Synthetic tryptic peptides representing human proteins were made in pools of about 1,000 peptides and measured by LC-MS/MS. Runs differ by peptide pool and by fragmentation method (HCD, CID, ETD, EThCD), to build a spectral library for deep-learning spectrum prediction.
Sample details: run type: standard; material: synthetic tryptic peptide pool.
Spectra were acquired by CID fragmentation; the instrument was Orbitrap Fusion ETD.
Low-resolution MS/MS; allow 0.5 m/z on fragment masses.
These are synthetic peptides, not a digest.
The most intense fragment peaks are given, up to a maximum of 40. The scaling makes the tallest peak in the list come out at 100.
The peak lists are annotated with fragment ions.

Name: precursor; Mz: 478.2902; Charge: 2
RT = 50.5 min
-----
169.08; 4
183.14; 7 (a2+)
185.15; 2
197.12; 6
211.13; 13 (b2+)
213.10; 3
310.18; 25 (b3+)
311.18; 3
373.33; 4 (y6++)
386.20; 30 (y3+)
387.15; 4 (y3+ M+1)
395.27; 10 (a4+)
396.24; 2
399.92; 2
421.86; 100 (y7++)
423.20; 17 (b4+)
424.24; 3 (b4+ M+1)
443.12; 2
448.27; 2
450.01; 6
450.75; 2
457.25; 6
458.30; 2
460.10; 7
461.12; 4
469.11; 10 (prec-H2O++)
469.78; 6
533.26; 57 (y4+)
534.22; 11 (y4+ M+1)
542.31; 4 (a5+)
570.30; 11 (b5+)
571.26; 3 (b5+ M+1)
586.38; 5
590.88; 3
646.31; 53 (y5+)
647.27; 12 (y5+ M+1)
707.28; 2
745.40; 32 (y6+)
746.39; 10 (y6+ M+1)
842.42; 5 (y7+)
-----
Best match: LPVLFPNR
Confidence: 0.99
Not ruled out: nothing close
PTMs: none; Theoretical neutral mass: 954.5651 Da; Explained intensity: 86%; Backbone bonds with an ion: 5 of 7; Residues the ladder does not order: P6-R8